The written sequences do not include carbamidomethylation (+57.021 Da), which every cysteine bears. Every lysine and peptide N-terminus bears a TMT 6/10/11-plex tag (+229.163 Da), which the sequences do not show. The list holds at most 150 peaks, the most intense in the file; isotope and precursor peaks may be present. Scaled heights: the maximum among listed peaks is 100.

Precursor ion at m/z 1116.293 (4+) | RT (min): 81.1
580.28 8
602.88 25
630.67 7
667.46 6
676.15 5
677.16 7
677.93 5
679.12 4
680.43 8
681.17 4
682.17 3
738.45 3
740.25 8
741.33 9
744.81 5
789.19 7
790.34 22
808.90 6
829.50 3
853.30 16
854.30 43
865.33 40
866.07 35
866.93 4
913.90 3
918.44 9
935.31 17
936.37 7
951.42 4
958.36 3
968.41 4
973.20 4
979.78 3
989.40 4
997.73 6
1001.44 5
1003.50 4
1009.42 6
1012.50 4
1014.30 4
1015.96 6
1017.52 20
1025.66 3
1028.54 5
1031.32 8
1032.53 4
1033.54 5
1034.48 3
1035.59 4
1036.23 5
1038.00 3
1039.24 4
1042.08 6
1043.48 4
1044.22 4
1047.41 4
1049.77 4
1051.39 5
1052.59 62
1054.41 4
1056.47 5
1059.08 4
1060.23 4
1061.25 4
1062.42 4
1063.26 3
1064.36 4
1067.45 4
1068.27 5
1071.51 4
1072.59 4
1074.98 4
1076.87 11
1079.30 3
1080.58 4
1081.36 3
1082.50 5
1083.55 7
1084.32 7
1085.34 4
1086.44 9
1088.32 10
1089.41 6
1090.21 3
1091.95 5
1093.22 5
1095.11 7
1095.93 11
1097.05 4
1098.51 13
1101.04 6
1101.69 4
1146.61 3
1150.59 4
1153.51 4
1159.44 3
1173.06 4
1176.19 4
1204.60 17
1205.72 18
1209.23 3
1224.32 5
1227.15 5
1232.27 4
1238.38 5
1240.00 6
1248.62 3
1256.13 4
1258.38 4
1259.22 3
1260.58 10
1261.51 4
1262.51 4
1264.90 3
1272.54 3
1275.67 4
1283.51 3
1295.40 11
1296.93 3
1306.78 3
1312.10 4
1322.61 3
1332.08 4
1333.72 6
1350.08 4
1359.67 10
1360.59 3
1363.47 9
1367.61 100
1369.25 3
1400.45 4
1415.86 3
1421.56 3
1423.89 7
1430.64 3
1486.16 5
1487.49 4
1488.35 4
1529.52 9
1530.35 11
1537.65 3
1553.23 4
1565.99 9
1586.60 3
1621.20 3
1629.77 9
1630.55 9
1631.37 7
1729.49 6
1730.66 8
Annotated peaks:
y3: 580.28
y9: 1204.60
y9²⁺: 602.88
y10: 1333.72
y14²⁺: 853.30
y18²⁺: 1088.32
y24²⁺: 1367.61
b6: 935.31
b9: 1260.58
b10: 1359.67
b13²⁺: 865.33
b26²⁺: 1529.52
b28²⁺: 1629.77
b6-NH3: 918.44
b6+i: 936.37
b9+i: 1261.51
b10+i: 1360.59
What it could be:
#1 DGQEEM(ox)PEVVEQLPASESSLDELTQAAEPQANDVGFK (good, 90%)
Elemental formula: C184[13C]8H303N45[15N]2O72S
Explained intensity: 27%
Residues whose order the peaks leave open: D1-M6, P7-V9, E11-L13, P14-S19, L20-L23, T24-A26, P29-V34, G35-K37

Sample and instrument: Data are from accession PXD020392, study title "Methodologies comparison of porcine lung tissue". Taxon: Sus scrofa domesticus. The sample: material: lung tissue; tmt mix: control and hydrogen sulfide inhalation lung samples; fraction: fraction 4. The proteins were cleaved with trypsin. Note that the data were acquired on Orbitrap Fusion Lumos with CID fragmentation. Expect fragment mass errors of up to 0.5 m/z.